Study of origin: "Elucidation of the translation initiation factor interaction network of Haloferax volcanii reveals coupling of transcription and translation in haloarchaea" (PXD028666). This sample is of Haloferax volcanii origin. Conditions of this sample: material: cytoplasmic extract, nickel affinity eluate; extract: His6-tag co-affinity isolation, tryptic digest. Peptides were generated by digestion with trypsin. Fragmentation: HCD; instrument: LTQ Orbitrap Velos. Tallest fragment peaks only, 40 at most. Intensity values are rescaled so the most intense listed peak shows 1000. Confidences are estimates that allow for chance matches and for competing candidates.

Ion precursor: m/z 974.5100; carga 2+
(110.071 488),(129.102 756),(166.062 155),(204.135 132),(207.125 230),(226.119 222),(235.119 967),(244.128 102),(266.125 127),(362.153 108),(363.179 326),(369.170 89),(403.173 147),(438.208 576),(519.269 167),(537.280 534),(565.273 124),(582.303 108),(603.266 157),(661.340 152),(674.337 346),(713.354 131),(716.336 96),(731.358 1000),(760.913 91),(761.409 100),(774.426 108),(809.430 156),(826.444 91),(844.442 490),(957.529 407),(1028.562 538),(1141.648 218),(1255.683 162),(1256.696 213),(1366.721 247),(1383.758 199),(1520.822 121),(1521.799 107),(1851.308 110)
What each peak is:
ion	m/z
y2 +GK	204.135
y4 +D[Dehydrated]H	438.208
y5 +V	537.280
y6 +H	674.337
y7 +G	731.358
y8 +I	844.442
y9 +I	957.529
y10 +A	1028.562
y11 +L	1141.648
y12 +N	1255.683
y13 +Q	1383.758
y14 +H	1520.822
y14(2+)	760.913
y15(2+) +P	809.430
b5	565.273
y1-H2O	129.102
y5-H2O	519.269
y7-H2O	713.354
y8-H2O	826.444
y13-NH3	1366.721
b12-H2O	1256.696
PH-CO internal	207.125
PH internal	235.119
DK internal	244.128
HQ internal	266.125
PHQ internal	363.179
PHQNLA internal	661.340
imm. H	110.071
y14(2+)+i	761.409
Ranked matches:
- SDKPHQNLAIIGHVD[Dehydrated]HGK 85%
- another sequence or form 15%
Mods: dehydration on D15; Molecular formula: C85H134N28O25; Calculated mass: 1947.0075 Da; Error: -1.0 ppm; Intensity explained: 87%; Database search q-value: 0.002; Precursor neutral mass: 1947.005 Da